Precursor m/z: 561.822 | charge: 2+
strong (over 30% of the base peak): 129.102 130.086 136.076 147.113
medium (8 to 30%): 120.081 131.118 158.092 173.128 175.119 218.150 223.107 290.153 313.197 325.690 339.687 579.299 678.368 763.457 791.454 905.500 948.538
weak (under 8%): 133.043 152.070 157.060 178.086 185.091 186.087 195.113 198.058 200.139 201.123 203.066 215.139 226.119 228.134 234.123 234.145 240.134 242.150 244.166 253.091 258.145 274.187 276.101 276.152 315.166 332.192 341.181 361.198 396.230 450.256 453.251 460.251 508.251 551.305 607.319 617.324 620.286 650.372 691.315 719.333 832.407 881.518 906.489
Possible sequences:
1. GVRHEVLNAK [very strong]
Elemental formula: C48H83N17O14
Calculated monoisotopic mass: 1121.6305 Da
Bond coverage: 7 of 9
Residues whose order the peaks leave open: G1-R3
Peak identities:
a2	129.102
y1-NH3	130.086
y1	147.113
int. NA-CO	158.092
int. NA	186.087
y2-H2O	200.139
y2-NH3	201.123
y2	218.150
int. LN	228.134
b5^2	290.153
b3	313.197
y3-NH3	315.166
y3	332.192
b6^2	339.687
b7^2	396.230
b4	450.256
b8^2	453.251
a5	551.305
b5	579.299
a6	650.372
b6	678.368
a7	763.457
b7	791.454
b8	905.500
y8-H2O	948.538

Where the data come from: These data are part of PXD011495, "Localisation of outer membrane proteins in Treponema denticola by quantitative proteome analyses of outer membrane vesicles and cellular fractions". Taxonomy: Treponema denticola ATCC 35405. The sample: strain: ATCC 35405. Digest: trypsin. Spectra from Q Exactive.